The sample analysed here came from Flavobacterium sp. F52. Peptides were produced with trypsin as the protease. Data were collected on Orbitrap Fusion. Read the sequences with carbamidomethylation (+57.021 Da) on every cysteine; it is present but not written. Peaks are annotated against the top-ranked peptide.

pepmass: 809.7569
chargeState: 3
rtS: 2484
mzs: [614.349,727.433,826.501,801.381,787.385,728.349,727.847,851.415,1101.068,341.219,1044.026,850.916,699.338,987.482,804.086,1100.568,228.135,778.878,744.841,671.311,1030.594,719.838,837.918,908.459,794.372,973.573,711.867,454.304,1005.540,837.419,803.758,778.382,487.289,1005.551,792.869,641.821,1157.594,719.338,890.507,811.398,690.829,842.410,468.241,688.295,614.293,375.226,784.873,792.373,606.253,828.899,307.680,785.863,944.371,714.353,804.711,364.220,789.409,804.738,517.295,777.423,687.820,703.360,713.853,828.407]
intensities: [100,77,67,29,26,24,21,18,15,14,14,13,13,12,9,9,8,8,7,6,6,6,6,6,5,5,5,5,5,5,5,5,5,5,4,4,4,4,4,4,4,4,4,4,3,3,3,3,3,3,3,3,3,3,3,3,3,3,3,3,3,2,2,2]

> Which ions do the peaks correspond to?
mz,ion
375.226,y3
517.295,y5
614.349,y6
307.680,y6(2+)
727.433,y7
364.220,y7(2+)
826.501,y8
973.573,y9
487.289,y9(2+)
1030.594,y10
711.867,y13(2+)
987.482,y18(2+)
1044.026,y19(2+)
1100.568,y20(2+)
1157.594,y21(2+)
228.135,b2
341.219,b3
454.304,b4
777.423,b7
890.507,b8
1005.540,b9
641.821,b11(2+)
699.338,b12(2+)
727.847,b13(2+)
801.381,b14(2+)
850.916,b15(2+)
703.360,y13-NH3(2+)
690.829,b12-NH3(2+)
719.338,b13-NH3(2+)
792.373,b14-H2O(2+)
792.869,b14-NH3(2+)
842.410,b15-NH3(2+)
803.758,precursor-H2O(3+)
804.086,precursor-NH3(3+)
719.838,b13-NH3(2+) M+1
728.349,b13(2+) M+1
851.415,b15(2+) M+1
1101.068,y20(2+) M+1

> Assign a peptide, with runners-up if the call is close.
  INIIGEHIDYNDGFVLPAAIDK (confident)